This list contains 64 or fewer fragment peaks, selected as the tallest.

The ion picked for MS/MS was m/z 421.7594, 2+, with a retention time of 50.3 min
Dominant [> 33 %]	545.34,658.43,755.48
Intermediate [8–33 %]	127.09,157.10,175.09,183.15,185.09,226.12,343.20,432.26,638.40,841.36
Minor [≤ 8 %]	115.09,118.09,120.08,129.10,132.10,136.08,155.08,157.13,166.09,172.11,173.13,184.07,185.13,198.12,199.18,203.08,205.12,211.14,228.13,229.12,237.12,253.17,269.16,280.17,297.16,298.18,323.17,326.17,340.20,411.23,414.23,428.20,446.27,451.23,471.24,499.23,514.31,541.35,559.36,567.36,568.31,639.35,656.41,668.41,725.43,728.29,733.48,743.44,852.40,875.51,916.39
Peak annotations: y1 at 118.09 | a2 at 157.10 | int. PI-CO at 183.15 | b2 at 185.09 | y2 at 205.12 | int. PI at 211.14 | b3-H2O at 280.17 | b3 at 298.18 | y4 at 432.26 | y5 at 545.34 | b5 at 567.36 | b6 at 638.40 | y6 at 658.43 | b7 at 725.43 | y7 at 755.48
Possible peptides: {"SPILRASV": "99%"}
Modifications: none | Calculated monoisotopic mass: 841.5022 Da | Precursor error: +2.5 ppm | Cleavages seen: 7 of 7 | Protein: Calcium-activated chloride channel regulator 1 (CLCA1, A8K7I4) | Protein's organism: Homo sapiens | Neutral mass: 841.504 Da
Likely interfering peptide: AMAPGAPQV (2+), giving b2 at 203.08 | y3 at 343.20 | y4 at 414.23 | b5 at 428.20 | b6 at 499.23 | y6 at 568.31 | y7 at 639.35

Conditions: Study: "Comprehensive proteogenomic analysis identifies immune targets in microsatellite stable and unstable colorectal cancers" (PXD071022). Sampled organism(s): Homo sapiens. No digest: the peptides were measured without adding a protease. The mass spectrometer was Orbitrap Ascend.